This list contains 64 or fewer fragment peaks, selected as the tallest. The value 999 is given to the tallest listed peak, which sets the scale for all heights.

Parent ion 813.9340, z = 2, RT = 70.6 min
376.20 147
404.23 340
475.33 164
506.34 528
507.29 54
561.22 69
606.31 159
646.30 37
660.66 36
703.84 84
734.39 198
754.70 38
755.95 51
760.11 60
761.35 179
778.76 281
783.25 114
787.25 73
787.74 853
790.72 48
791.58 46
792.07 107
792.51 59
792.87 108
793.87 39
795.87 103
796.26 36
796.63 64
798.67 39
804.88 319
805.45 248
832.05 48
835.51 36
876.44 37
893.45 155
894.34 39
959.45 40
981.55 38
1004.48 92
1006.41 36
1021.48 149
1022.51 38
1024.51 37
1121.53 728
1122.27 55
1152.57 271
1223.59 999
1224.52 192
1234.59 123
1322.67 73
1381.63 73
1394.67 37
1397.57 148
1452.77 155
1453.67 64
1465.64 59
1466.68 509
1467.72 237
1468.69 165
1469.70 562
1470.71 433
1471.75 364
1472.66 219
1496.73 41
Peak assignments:
506.34  y4
792.51  y7 +GND
893.45  y8 +T
1021.48  y9 +Q
1152.57  y10 +M
1223.59  y11 +A
404.23  b1 +(+304.21)-V
475.33  b2 +A
606.31  b3 +M
734.39  b4 +Q
835.51  b5 +T
1006.41  b7 +GN
1121.53  b8 +D
1234.59  b9 +L
1381.63  b10 +F
1452.77  b11 +A
876.44  y8-NH3
1004.48  y9-NH3
376.20  y3-NH3 or a1
804.88  p-H2O^2
507.29  y4 iso1
894.34  y8 iso1
1022.51  y9 iso1
1224.52  y11 iso1
1453.67  b11 iso1
Call: (+304.21)-VAMQTGNDLFAR
Match probability: 99%
Other candidates: none close
Elemental formula: C64[13C]7H116N18[15N]2O21S; Calculated mass: 1625.8520 Da; Precursor mass error: +0.9 ppm; Share of listed intensity explained: 47%; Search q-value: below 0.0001; Protein: DUF124 domain-containing protein (KY5_5317, A0A291QFW6); Protein positions: 28-39; Organism: Streptomyces formicae; Measured neutral mass: 1625.853 Da; Order not shown by the fragments: G6-N7

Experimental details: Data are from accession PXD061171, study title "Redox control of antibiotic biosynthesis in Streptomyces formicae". Taxon: Streptomyces formicae. Recorded for this sample: material: whole-cell biomass; medium: SFM agar; time: 5 days growth. Enzyme: trypsin. Fragmentation was carried out by CID, with Orbitrap Eclipse as the instrument. Fragments were measured at unit resolution, so match them within 0.5 m/z.